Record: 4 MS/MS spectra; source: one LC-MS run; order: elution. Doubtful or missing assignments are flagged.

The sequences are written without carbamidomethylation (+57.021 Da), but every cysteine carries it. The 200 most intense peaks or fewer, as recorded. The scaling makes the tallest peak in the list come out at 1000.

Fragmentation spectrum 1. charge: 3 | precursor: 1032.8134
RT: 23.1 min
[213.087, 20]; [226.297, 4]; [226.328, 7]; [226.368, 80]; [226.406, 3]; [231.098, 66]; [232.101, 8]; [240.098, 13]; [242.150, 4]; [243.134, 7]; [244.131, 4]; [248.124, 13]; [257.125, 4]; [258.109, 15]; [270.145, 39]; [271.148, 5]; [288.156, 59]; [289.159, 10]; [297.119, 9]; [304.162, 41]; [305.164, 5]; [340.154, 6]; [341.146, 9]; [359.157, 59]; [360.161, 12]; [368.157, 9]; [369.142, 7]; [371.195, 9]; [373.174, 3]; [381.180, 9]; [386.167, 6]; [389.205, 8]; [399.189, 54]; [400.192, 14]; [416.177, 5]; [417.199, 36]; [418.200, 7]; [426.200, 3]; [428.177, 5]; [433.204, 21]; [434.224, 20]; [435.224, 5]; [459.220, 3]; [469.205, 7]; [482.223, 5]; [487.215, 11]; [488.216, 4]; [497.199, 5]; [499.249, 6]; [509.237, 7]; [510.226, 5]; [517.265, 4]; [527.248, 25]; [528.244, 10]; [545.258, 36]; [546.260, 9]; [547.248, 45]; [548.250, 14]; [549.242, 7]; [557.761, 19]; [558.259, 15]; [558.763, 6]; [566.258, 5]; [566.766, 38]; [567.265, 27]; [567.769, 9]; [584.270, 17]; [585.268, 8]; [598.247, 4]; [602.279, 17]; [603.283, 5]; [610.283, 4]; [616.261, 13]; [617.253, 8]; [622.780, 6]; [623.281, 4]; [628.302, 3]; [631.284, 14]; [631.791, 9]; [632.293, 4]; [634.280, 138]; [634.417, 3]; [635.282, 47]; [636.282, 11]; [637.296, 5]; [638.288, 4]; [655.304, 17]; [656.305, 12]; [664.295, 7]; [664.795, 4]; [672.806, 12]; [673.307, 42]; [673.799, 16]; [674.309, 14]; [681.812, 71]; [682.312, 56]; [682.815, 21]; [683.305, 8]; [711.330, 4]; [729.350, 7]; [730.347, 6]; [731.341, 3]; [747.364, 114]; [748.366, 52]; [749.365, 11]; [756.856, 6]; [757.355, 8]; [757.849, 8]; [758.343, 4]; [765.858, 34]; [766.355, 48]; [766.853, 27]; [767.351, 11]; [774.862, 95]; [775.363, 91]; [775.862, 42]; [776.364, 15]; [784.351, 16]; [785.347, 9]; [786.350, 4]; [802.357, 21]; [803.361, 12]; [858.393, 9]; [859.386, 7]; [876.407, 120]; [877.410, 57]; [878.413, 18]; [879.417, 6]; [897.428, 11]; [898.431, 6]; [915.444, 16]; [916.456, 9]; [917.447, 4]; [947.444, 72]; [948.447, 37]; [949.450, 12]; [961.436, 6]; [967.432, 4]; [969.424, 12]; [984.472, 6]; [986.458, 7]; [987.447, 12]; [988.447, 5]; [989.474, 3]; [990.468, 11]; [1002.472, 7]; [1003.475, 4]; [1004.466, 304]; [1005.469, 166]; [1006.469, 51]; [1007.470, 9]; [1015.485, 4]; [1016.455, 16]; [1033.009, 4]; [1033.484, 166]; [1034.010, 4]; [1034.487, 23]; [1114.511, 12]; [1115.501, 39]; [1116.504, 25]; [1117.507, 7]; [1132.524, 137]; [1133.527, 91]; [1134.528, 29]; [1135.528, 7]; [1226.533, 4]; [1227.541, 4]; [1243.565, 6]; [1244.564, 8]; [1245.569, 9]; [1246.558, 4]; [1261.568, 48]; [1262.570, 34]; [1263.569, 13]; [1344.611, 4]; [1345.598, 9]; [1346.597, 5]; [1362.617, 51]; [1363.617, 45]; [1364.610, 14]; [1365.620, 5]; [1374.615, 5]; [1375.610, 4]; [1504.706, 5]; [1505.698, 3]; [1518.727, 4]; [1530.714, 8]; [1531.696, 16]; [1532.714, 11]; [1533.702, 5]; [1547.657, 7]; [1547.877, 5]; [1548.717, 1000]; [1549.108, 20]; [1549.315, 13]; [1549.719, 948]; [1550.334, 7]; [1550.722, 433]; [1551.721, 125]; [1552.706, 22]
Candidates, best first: none found

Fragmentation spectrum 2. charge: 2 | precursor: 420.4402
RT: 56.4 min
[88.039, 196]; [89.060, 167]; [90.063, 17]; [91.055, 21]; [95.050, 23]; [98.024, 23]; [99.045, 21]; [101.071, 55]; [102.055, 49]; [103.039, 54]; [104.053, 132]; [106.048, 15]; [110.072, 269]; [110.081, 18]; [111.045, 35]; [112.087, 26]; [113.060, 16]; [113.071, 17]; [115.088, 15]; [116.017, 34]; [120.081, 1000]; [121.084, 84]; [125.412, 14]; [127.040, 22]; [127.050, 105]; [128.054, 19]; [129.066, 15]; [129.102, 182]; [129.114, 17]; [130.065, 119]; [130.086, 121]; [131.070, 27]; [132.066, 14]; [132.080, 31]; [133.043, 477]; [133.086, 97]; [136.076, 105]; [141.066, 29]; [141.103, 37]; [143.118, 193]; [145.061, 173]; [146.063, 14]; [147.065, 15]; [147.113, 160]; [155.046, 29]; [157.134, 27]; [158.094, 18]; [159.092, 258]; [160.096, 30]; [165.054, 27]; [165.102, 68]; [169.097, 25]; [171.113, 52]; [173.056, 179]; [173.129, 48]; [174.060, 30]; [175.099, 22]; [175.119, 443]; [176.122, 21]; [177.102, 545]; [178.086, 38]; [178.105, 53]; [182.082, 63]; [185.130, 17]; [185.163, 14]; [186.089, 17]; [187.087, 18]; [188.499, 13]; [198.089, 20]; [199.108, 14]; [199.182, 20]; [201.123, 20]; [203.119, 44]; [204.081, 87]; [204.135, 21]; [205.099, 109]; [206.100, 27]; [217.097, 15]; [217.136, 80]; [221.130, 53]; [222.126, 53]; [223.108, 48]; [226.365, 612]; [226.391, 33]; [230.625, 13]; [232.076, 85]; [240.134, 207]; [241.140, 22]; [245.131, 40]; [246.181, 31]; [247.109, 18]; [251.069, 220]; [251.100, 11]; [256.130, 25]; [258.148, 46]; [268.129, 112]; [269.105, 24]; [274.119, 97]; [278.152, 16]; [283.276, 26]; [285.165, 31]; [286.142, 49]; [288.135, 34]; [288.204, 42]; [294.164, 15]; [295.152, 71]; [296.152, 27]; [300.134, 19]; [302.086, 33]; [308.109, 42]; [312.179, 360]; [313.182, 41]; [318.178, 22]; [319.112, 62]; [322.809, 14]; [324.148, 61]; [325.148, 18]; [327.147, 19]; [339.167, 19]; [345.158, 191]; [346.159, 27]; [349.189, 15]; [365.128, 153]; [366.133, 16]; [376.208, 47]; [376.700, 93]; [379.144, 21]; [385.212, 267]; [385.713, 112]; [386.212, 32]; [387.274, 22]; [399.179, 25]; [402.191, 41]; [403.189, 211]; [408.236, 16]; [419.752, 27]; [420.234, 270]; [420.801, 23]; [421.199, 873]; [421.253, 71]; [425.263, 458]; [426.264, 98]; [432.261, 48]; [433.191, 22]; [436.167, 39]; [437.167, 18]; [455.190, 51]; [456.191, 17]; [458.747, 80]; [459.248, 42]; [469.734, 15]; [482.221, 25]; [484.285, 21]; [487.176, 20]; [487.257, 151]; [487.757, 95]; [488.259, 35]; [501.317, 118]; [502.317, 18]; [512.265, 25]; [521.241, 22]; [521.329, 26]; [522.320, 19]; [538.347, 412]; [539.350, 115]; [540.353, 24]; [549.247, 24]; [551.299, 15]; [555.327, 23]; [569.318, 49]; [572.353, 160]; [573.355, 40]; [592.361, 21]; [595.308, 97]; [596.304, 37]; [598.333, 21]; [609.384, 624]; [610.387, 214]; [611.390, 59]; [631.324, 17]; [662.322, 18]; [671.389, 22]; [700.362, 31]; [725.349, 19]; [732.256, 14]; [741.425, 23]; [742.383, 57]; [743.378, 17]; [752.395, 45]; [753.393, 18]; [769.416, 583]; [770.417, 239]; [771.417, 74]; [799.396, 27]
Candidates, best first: unknown

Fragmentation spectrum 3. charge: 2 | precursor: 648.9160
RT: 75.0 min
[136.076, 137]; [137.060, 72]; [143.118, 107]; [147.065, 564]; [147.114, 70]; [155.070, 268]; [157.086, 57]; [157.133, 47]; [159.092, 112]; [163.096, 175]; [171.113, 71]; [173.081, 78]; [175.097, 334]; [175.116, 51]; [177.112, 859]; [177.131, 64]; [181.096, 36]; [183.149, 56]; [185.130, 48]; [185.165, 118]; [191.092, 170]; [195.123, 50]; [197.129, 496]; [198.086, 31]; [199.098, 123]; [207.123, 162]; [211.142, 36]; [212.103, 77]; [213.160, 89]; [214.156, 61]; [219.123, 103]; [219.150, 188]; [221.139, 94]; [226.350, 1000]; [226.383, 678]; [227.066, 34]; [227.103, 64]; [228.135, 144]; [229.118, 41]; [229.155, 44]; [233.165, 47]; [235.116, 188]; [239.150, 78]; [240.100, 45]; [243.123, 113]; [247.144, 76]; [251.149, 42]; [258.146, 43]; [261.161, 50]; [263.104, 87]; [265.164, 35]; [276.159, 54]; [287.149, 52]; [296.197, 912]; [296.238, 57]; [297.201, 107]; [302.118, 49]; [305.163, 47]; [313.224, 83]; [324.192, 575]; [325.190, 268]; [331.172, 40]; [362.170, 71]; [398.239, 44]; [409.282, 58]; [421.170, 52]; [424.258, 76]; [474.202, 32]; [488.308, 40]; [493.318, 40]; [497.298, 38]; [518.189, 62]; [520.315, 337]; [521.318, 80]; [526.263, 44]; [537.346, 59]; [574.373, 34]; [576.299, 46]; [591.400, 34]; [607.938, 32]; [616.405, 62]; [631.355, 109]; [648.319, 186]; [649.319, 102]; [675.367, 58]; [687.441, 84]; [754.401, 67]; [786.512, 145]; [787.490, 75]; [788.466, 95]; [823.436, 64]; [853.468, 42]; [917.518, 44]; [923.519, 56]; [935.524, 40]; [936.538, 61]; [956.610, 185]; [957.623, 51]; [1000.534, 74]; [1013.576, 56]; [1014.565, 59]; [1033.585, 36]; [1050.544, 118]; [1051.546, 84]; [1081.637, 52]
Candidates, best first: {"GLGLGIVAGSLLVK": "80%"}
Explained peaks: {"143.118": "a2", "147.114": "y1", "171.113": "b2", "228.135": "b3", "229.155": "y2-17", "398.239": "b5", "493.318": "b6-18", "616.405": "y6", "687.441": "y7", "786.512": "y8", "956.610": "y10"}

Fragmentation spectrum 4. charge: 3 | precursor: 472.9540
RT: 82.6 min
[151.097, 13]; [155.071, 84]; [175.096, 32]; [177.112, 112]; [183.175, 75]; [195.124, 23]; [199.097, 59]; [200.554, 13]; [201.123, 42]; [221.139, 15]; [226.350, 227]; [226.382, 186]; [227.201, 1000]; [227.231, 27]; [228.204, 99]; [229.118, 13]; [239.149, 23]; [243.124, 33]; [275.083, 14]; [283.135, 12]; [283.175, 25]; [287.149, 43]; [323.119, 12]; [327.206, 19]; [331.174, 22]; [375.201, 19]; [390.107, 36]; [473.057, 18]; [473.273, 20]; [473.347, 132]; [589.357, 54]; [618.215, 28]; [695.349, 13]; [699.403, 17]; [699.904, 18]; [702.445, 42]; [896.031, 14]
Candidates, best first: none found

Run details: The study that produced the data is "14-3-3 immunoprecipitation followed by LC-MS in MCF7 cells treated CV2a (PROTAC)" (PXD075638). Origin (species): Homo sapiens. Sample details: strain: MCF7; material: cells; extract: pan-14-3-3 immunoprecipitation. Proteolysis was carried out with trypsin. Acquired on Orbitrap Exploris 480 with HCD.